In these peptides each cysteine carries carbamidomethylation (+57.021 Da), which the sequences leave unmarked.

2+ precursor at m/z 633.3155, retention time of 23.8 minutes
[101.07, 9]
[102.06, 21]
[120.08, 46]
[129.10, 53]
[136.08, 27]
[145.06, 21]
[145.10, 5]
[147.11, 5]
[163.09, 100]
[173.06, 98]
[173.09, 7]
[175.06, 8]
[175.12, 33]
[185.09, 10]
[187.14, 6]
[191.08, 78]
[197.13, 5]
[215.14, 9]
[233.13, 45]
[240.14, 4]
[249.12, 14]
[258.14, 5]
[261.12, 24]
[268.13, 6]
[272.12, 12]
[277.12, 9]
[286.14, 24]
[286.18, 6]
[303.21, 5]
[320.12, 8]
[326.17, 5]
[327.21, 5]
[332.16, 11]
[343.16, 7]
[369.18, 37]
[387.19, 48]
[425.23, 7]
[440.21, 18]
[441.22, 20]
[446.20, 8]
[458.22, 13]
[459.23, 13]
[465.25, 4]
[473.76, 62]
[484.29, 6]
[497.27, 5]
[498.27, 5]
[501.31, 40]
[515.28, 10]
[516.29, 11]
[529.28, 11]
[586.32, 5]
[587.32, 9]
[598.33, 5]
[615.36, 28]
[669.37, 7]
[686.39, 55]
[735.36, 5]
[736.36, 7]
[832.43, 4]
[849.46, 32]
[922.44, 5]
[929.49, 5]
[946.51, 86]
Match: [Carbamyl]-FEPYANPTKR
Assignment confidence: almost certain
Elemental formula: C57H84N16O17
Explained intensity: 58%
Protein match: Heterogeneous nuclear ribonucleoprotein M (HNRNPM, P52272)
Protein's organism: Homo sapiens
Peak identities:
[101.07, 9] [n/a]
[102.06, 21] [Imm-E]
[120.08, 46] [Imm-F]
[129.10, 53] [n/a]
[136.08, 27] [Imm-Y]
[145.06, 21] [n/a]
[145.10, 5] [n/a]
[147.11, 5] [n/a]
[163.09, 100] [a1]
[173.06, 98] [n/a]
[173.09, 7] [n/a]
[175.06, 8] [n/a]
[175.12, 33] [y1]
[185.09, 10] [n/a]
[187.14, 6] [n/a]
[191.08, 78] [b1]
[197.13, 5] [n/a]
[215.14, 9] [n/a]
[233.13, 45] [internal-PY-CO]
[240.14, 4] [n/a]
[249.12, 14] [n/a]
[258.14, 5] [n/a]
[261.12, 24] [internal-PY]
[268.13, 6] [n/a]
[272.12, 12] [n/a]
[277.12, 9] [n/a]
[286.14, 24] [n/a]
[286.18, 6] [n/a]
[303.21, 5] [y2]
[320.12, 8] [b2]
[326.17, 5] [n/a]
[327.21, 5] [n/a]
[332.16, 11] [internal-PYA]
[343.16, 7] [n/a]
[369.18, 37] [n/a]
[387.19, 48] [n/a]
[425.23, 7] [y7²⁺]
[440.21, 18] [n/a]
[441.22, 20] [n/a]
[446.20, 8] [internal-PYAN]
[458.22, 13] [n/a]
[459.23, 13] [n/a]
[465.25, 4] [y8-NH3²⁺]
[473.76, 62] [y8²⁺]
[484.29, 6] [y4-NH3]
[497.27, 5] [n/a]
[498.27, 5] [n/a]
[501.31, 40] [y4]
[515.28, 10] [n/a]
[516.29, 11] [n/a]
[529.28, 11] [y9-H2O²⁺]
[586.32, 5] [n/a]
[587.32, 9] [n/a]
[598.33, 5] [y5-NH3]
[615.36, 28] [y5]
[669.37, 7] [y6-NH3]
[686.39, 55] [y6]
[735.36, 5] [n/a]
[736.36, 7] [n/a]
[832.43, 4] [y7-NH3]
[849.46, 32] [y7]
[922.44, 5] [n/a]
[929.49, 5] [y8-NH3]
[946.51, 86] [y8]

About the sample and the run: Source organism: Homo sapiens. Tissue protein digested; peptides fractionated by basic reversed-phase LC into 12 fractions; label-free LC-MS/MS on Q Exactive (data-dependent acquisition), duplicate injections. Sample conditions: material: lung tissue; clinical group: lung squamous cell carcinoma tumor; method: label-free LC-MS/MS, Q Exactive, basic reversed-phase fractionation; fraction: bRPLC fraction 11. Proteolytic enzyme: trypsin. Dissociation method: HCD.